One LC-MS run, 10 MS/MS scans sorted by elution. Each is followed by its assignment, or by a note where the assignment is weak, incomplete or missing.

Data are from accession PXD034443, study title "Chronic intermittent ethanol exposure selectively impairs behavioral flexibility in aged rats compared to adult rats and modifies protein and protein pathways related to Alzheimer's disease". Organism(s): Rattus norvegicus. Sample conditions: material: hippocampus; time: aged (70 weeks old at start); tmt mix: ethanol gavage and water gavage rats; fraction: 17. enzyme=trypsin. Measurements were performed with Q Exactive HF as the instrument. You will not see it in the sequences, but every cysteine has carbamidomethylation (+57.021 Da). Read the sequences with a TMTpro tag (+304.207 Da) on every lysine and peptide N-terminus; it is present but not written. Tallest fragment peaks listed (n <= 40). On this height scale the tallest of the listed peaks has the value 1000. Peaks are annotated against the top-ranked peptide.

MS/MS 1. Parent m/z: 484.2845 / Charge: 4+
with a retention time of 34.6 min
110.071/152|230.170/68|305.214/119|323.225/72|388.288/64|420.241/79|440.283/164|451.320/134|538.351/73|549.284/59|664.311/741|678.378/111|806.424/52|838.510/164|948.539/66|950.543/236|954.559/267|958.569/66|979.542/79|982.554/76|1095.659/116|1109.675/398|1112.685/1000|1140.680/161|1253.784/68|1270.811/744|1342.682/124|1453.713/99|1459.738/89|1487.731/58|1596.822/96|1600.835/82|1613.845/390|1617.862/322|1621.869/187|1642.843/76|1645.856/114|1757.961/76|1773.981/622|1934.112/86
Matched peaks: none made
Candidate: unassigned

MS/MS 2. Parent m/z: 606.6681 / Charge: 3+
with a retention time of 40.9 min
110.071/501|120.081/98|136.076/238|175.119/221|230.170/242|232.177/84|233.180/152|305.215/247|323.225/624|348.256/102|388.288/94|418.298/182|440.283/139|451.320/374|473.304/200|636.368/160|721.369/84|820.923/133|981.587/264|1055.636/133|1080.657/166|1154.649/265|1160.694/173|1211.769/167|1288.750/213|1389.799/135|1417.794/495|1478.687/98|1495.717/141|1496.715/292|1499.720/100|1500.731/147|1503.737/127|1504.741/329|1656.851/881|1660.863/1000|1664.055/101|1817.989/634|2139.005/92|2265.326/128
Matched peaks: none made
Candidate: not identified

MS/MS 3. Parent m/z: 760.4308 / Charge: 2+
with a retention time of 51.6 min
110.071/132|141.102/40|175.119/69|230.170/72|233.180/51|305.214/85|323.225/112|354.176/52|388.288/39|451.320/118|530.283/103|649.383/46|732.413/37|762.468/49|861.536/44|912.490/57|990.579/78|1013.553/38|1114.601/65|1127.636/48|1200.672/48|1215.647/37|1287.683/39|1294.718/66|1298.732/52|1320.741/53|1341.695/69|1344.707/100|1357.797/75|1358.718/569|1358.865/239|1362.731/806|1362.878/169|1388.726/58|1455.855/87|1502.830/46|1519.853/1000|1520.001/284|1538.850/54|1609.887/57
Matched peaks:
175.119  y1
530.283  y4
1013.553  y9
1114.601  y10
649.383  b4
762.468  b5
861.536  b6
990.579  b7
1127.636  b8
1519.853  precursor
110.071  immonium H
305.214  intact tag
Candidate: TTAALVEHAFR, probability 90%
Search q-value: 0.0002

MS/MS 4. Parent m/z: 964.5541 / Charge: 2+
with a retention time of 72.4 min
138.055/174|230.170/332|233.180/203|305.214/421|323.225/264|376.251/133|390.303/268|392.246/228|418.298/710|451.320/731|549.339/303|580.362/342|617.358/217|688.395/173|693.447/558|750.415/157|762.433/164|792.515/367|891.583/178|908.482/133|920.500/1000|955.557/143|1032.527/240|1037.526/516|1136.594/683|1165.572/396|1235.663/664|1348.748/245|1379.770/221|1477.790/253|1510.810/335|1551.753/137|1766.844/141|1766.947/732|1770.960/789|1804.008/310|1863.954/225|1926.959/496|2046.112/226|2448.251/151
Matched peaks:
451.320  y1
580.362  y2
693.447  y3
792.515  y4
891.583  y5
1379.770  y11
1510.810  y12
418.298  b1
549.339  b2
750.415  b5
908.482  b7
1037.526  b8
1136.594  b9
1235.663  b10
1348.748  b11
1477.790  b12
390.303  a1
955.557  precursor-H2O++
305.214  intact tag
Candidate: IMGGSGTEVVLEK, probability 99%
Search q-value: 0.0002

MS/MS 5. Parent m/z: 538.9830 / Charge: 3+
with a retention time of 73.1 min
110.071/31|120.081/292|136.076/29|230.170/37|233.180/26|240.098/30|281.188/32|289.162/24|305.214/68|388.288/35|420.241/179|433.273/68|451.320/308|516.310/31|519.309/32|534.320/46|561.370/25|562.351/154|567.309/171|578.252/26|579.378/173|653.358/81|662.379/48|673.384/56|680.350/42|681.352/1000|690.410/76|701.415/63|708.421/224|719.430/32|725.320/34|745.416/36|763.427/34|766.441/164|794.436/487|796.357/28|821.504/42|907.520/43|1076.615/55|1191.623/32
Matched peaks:
451.320  y1
579.378  y2
708.421  y3
821.504  y4
420.241  b1
567.309  b2
681.352  b3
794.436  b4
907.520  b5
561.370  y2-H2O
562.351  y2-NH3
690.410  y3-H2O
516.310  y6-NH3++
653.358  a3
766.441  a4
120.081  immonium F
305.214  intact tag
Candidate: DFNLLEQK, probability 99%
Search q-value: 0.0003

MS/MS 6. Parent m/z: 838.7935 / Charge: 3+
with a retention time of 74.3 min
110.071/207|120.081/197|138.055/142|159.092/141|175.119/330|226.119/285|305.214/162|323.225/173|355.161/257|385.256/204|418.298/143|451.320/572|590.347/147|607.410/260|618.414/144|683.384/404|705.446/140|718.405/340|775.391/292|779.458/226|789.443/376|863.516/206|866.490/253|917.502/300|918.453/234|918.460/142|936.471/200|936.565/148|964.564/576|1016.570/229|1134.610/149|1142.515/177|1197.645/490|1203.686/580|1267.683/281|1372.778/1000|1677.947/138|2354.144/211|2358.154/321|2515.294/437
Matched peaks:
175.119  y1
385.256  y3
1267.683  y12
936.471  b9
1134.610  b11
1203.686  y12-CH4SO
918.460  b9-H2O
305.214  intact tag
Candidate: GAAGSGSGSVVLPAGM[+15.9949]INPSVPIR, probability 60%; else another sequence or form, probability 40%

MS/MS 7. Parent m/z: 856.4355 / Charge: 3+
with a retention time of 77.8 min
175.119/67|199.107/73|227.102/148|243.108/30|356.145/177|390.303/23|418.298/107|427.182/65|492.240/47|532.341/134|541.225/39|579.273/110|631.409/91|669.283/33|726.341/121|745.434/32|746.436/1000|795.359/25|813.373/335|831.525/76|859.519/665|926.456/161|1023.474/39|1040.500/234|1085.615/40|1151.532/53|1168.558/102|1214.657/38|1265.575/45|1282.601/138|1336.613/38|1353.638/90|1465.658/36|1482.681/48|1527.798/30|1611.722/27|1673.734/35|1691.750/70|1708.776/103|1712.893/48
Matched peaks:
175.119  y1
492.240  y4
579.273  y5
726.341  y6
813.373  y7
926.456  y8
1040.500  y9
1168.558  y10
1282.601  y11
1353.638  y12
1482.681  y13
1611.722  y14
1708.776  y15
418.298  b1
532.341  b2
631.409  b3
746.436  b4
859.519  b5
1085.615  b7
1214.657  b8
1527.798  b11
795.359  y7-H2O
1023.474  y9-NH3
1151.532  y10-NH3
1265.575  y11-NH3
1336.613  y12-NH3
1465.658  y13-NH3
1691.750  y15-NH3
390.303  a1
831.525  a5
199.107  internal PE-CO
227.102  internal PE
243.108  internal NQ
356.145  internal PEE
427.182  internal PEEA
541.225  internal PEEAN
669.283  internal PEEANQ
Candidate: INVDIPEEANQNLSFSSTER, probability 99%
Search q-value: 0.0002

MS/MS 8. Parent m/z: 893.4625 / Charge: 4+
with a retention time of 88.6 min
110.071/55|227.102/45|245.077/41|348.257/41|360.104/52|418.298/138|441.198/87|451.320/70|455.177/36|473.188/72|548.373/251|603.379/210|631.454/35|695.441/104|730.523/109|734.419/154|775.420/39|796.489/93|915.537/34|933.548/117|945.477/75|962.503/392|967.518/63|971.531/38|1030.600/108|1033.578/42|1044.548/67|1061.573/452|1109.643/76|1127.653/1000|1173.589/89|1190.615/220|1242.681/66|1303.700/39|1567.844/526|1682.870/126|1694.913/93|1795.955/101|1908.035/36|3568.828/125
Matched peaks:
451.320  y1
548.373  y2
695.441  y3
796.489  y4
933.548  y5
1030.600  y6
1127.653  y7
1242.681  y8
1567.844  y11
1682.870  y12
1795.955  y13
418.298  b1
603.379  b3
734.419  b4
962.503  b6
1061.573  b7
1190.615  b8
1303.700  b9
915.537  y5-H2O
1109.643  y7-H2O
775.420  y11-H2O++
945.477  b6-NH3
1044.548  b7-NH3
1173.589  b8-NH3
1033.578  a7
227.102  internal PE
245.077  internal DE
360.104  internal DDE
441.198  internal DPEV
473.188  internal ELDD
110.071  immonium H
Candidate: IGQMNNVELDDELLDPEVDPPHTFPK, probability 99%
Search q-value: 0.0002

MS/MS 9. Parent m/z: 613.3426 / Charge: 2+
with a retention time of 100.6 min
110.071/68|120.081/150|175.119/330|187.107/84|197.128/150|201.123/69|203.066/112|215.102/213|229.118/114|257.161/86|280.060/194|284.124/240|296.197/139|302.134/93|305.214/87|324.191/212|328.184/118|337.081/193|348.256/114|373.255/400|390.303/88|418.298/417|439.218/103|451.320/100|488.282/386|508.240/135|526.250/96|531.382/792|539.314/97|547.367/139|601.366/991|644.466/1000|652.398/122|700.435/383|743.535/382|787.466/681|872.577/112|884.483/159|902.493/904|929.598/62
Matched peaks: none made
Candidate: no peptide assigned

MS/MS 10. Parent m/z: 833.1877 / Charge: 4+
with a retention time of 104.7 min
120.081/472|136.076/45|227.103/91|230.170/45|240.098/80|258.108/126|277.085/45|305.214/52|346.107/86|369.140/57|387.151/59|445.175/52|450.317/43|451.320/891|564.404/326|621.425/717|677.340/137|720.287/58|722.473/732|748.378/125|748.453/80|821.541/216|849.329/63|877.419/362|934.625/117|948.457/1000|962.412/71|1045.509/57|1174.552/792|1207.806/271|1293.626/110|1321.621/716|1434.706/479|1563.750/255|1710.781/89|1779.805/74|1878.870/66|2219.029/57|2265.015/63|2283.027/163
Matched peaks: none made
Candidate: unknown